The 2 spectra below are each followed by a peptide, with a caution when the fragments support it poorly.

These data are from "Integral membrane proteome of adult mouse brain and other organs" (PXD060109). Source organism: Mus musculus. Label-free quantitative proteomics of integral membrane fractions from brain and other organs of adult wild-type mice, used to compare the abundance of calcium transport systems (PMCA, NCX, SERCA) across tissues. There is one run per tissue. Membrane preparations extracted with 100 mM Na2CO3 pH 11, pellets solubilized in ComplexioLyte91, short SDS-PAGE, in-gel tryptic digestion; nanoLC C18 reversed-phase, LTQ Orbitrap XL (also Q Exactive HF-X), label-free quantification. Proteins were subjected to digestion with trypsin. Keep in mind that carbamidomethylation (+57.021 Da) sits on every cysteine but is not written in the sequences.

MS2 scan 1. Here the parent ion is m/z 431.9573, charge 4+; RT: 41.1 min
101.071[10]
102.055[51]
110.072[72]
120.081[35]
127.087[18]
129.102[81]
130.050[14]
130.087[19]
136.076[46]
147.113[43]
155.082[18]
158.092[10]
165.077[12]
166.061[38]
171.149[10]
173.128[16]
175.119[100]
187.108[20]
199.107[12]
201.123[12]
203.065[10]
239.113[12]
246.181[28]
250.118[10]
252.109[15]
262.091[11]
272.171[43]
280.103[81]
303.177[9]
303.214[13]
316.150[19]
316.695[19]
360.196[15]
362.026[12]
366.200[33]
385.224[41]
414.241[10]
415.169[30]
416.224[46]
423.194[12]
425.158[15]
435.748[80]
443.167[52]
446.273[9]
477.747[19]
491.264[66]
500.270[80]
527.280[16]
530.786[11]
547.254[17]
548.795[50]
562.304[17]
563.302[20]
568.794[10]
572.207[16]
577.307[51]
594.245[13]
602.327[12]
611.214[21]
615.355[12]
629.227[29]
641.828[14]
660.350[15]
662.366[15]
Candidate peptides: {"(fo)-HNYEGPETHTSLRR": "80%", "another sequence or form": "20%"}
Explained peaks: y1 175.119; b2 280.103; y7^2 435.748; y8^2 500.270; imm. H 110.072; y8-H2O^2 491.264; b3 443.167; imm. E 102.055; y10^2 577.307; y9^2 548.795; imm. Y 136.076; y6^2 385.224; b1 166.061; y9^3 366.200; a3 415.169; b5 629.227; b5-H2O 611.214; y5^2 316.695; internal GP-CO 127.087; internal GP 155.082; internal SL-CO 173.128; b4 572.207; b3-H2O 425.158; a2 252.109; y11^2 641.828; internal SL 201.123; y5-NH3 615.355; internal TH 239.113; b2-H2O 262.091; y1-NH3 158.092; y10-NH3^2 568.794

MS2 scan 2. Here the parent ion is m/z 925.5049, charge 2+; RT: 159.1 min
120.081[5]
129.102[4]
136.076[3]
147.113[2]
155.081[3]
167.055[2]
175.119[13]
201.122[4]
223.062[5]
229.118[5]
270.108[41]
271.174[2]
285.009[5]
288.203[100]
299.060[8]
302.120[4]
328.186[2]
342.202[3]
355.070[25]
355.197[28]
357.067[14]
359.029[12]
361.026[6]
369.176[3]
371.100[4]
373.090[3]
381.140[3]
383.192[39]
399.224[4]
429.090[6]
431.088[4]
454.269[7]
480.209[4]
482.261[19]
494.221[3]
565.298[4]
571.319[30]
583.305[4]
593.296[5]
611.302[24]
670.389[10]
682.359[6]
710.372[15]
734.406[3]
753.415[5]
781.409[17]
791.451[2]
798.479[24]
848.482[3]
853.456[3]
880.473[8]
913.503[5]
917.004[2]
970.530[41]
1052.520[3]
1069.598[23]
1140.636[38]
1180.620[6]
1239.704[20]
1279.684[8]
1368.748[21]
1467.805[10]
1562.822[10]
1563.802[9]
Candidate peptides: {"PGDIVEVAVGDKVPADIR": "50%", "PGDIVEVAVGDKVPADLR": "50%"}
These differ only by I and L, which have the same mass.
Explained peaks (top candidate): y2 288.203; b3 270.108; y9 970.530; b4 383.192; y11 1140.636; y5 571.319; a4 355.197; b6 611.302; y7 798.479; y10 1069.598; y13 1368.748; y12 1239.704; b5 482.261; b8 781.409; b7 710.372; y1 175.119; y14 1467.805; y6 670.389; b9 880.473; b13 1279.684; a5 454.269; b12 1180.620; y8 913.503; b6-H2O 593.296; a8 753.415; internal DI 229.118; internal VEVA 399.224; a6 583.305; internal DI-CO 201.122; y14^2 734.406; b2 155.081; b11 1052.520; internal IVE 342.202; internal DIV 328.186; y2-NH3 271.174